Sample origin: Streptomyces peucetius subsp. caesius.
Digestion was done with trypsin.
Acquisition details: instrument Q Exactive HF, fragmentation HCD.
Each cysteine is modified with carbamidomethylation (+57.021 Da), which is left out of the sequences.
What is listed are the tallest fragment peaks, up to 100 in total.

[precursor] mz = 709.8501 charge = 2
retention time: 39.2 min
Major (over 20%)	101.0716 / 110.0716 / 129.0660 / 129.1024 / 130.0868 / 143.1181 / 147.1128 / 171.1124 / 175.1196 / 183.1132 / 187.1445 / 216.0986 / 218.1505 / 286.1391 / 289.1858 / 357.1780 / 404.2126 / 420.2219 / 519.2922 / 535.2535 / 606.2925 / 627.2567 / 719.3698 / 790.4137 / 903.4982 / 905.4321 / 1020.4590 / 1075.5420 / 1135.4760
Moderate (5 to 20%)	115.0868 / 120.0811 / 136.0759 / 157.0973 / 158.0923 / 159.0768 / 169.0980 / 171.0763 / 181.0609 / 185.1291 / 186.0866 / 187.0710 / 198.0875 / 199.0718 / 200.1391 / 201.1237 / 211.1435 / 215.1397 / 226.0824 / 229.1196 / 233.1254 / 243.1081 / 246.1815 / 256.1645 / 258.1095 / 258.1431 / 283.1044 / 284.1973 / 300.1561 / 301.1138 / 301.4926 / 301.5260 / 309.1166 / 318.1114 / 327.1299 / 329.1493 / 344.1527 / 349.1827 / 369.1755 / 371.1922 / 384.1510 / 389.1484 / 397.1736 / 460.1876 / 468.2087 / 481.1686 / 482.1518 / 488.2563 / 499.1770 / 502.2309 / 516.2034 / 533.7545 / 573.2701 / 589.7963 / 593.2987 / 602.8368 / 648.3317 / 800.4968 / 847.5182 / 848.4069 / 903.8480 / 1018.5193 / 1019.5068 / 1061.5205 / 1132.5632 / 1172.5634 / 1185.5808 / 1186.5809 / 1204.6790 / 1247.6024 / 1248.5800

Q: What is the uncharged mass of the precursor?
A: Result 1417.686 Da; calc: (m/z − 1.00728) × 2.

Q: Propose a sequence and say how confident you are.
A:
- TNQGDIAIAMDAAK - confident, 99%

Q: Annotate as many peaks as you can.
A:
- 719.3698: y7
- 790.4137: y8
- 606.2925: y6
- 129.1024: y1-H2O
- 216.0986: b2
- 1075.5420: y11
- 147.1128: y1
- 101.0716: imm(Q)
- 289.1858: y3
- 130.0868: y1-NH3
- 286.1391: internal GDI
- 404.2126: y4
- 903.4982: y9
- 535.2535: y5
- 357.1780: internal GDIA
- 218.1505: y2
- 198.0875: b2-H2O
- 1018.5193: y10
- 199.0718: b2-NH3
- 201.1237: y2-NH3
- 301.1138: internal QGD
- 593.2987: y12-H2O^2
- 344.1527: b3
- 318.1114: internal AMD
- 389.1484: internal AMDA
- 499.1770: b5-NH3
- 258.1095: internal DAA
- 300.1561: internal DIA
- 1186.5809: y12-NH3
- 200.1391: y2-H2O
- 327.1299: b3-NH3
- 516.2034: b5
- 256.1645: internal AIA
- 384.1510: b4-NH3
- 1185.5808: y12-H2O